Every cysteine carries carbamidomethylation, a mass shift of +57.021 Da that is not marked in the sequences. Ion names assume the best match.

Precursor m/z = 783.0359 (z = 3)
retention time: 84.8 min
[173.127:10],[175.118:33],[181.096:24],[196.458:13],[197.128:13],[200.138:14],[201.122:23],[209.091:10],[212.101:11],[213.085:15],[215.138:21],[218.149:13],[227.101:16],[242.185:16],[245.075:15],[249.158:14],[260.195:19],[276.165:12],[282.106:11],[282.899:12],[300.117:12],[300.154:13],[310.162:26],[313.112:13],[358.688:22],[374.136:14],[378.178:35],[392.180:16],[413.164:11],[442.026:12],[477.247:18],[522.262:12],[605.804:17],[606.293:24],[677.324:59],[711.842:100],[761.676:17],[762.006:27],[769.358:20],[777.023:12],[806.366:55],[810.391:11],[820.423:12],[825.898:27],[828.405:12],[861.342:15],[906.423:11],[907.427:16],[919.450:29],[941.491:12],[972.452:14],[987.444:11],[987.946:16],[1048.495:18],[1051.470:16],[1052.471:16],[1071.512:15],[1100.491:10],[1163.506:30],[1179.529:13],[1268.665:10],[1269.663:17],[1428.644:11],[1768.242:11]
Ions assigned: 218.149 y2 | 378.178 y3 | 477.247 y4 | 606.293 y5 | 677.324 y6 | 806.366 y7 | 919.450 y8 | 1048.495 y9 | 242.185 b2 | 828.405 b8 | 941.491 b9 | 1428.644 b13 | 200.138 y2-H2O | 201.122 y2-NH3 | 810.391 b8-H2O | 777.023 precursor-H2O(3+) | 282.106 int. SPD-H2O | 300.117 int. SPD | 300.154 int. AEV | 413.164 int. PDEA
Candidates, best first:
  IKSPDEASIDQDELEAEVCAK, probability 0.99
Theoretical neutral mass: 2346.0897 Da
Error: -1.6 ppm
Share of listed intensity explained: 34%
Bond coverage: 11 of 20
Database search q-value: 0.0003
Taxon: Sparus aurata
Measured neutral mass: 2346.086 Da

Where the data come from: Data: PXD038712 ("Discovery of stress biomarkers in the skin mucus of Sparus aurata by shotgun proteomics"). Sample origin: Sparus aurata. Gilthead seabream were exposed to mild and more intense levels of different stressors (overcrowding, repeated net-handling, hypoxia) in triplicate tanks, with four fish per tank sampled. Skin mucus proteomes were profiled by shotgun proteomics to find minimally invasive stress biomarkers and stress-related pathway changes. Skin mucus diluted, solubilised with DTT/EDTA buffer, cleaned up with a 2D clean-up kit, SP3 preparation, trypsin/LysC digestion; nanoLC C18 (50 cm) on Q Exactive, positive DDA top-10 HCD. The sample: material: skin mucus; treatment: hypoxia. The peptides come from proteins digested with trypsin. Spectra were acquired on Q Exactive.